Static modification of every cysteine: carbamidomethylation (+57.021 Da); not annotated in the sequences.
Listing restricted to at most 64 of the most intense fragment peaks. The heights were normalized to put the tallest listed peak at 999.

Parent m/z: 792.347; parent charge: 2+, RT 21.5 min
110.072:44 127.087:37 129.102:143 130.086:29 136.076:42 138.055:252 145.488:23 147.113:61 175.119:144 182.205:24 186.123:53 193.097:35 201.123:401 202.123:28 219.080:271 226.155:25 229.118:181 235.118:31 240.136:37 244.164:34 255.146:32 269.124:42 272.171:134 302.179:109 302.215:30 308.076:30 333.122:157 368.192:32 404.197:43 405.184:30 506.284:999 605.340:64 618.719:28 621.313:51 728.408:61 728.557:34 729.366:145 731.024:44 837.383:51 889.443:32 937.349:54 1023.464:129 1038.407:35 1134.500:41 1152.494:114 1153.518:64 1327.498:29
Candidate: AM[Oxidation]NVEWTDDPHPR
Match confidence: 99%
Modified residues: oxidation on M2; Calculated monoisotopic mass: 1582.6834 Da; Backbone bonds with an ion: 9 of 12; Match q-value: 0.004; Source protein: Multifunctional fusion protein (rbcS, Q9TK51); Specificity: one end was not made by the enzyme; Stretches of unproven order: A1-M2, T7-D8, P10-H11
Peaks accounted for:
110.072 → imm. H
175.119 → y1
201.123 → internal VE-CO
219.080 → b2
229.118 → internal VE
235.118 → internal PH
255.146 → y2-NH3
269.124 → b3-CH4SO
272.171 → y2
333.122 → b3
368.192 → b4-CH4SO
506.284 → y4
621.313 → y5
837.383 → y7
1023.464 → y8
1134.500 → y9-H2O
1152.494 → y9

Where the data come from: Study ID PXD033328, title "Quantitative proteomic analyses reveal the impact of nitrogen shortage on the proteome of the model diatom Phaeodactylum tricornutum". This sample is of Phaeodactylum tricornutum origin. Conditions of this sample: strain: Pt1 CCMP2561; material: cells; time: 7 days. The proteins were cleaved with trypsin. Setup: Q Exactive HF, HCD.